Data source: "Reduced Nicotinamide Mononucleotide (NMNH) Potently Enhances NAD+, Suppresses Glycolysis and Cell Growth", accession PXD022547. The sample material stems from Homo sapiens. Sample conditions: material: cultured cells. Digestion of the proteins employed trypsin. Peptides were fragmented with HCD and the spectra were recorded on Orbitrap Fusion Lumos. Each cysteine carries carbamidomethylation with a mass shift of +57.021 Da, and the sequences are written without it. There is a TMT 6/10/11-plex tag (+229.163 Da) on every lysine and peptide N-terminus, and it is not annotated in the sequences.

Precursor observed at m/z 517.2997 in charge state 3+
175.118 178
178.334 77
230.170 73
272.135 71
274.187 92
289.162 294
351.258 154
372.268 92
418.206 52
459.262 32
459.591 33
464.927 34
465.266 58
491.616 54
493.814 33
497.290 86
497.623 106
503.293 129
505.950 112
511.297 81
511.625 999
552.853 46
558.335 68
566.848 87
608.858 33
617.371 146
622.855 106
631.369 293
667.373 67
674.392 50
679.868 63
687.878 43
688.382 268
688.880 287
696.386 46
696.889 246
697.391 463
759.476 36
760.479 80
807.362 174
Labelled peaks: 175.118 = y1 | 289.162 = y2 | 418.206 = y3 | 807.362 = y6 | 372.268 = b2^2 | 566.848 = b5^2 | 631.369 = b6^2 | 272.135 = y2-NH3 | 493.814 = b4-NH3^2 | 558.335 = b5-NH3^2 | 622.855 = b6-NH3^2 | 511.297 = parent-H2O^3 | 511.625 = parent-NH3^3 | 230.170 = cleaved tag
Best hit: KRPYEENR
Confidence in the match: 95%
Mods: only the fixed ones; Precursor error: -0.4 ppm; Share of listed intensity explained: 48%; Protein: Heterogeneous nuclear ribonucleoprotein U-like protein 1 (HNRNPUL1, Q9BUJ2); Residues: 172-179; Protein's organism: Homo sapiens; Neutral mass: 1548.877 Da